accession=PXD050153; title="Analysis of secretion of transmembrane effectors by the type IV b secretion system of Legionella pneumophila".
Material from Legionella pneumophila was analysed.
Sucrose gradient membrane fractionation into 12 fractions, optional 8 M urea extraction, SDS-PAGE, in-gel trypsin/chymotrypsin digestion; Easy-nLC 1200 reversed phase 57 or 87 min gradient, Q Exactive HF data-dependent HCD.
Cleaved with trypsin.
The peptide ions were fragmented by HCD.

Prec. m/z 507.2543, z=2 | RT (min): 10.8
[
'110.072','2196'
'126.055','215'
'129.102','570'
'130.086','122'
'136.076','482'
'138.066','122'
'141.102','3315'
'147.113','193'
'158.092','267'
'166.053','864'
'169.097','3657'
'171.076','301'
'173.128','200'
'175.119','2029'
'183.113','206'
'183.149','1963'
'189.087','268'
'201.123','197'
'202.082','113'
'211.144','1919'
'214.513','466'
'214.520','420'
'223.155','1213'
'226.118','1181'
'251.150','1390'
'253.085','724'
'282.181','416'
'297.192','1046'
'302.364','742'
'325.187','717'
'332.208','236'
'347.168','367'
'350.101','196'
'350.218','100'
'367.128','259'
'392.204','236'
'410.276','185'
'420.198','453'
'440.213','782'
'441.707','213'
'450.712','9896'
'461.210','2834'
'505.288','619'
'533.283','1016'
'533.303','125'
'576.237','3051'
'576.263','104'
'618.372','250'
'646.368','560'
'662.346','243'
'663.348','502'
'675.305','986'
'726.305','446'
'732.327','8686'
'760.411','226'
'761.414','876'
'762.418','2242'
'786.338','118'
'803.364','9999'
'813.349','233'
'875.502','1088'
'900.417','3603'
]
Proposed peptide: IPAGVDNGDR, 99%
Formula: C41H68N14O16; Monoisotopic mass: 1012.4938 Da; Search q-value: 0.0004; Protein match: Chaperone protein DnaJ (dnaJ, P50025); Protein's organism: Legionella pneumophila; Precursor neutral mass: 1012.494 Da
Peak labels:
- 175.119: y1
- 347.168: y3
- 461.210: y4
- 576.237: y5
- 675.305: y6
- 732.327: y7
- 803.364: y8
- 900.417: y9
- 450.712: y9 2+
- 211.144: b2
- 282.181: b3
- 158.092: y1-NH3
- 786.338: y8-NH3
- 441.707: y9-H2O 2+
- 183.149: a2
- 141.102: PA-CO internal
- 169.097: PA internal
- 226.118: PAG internal
- 325.187: PAGV internal
- 440.213: PAGVD internal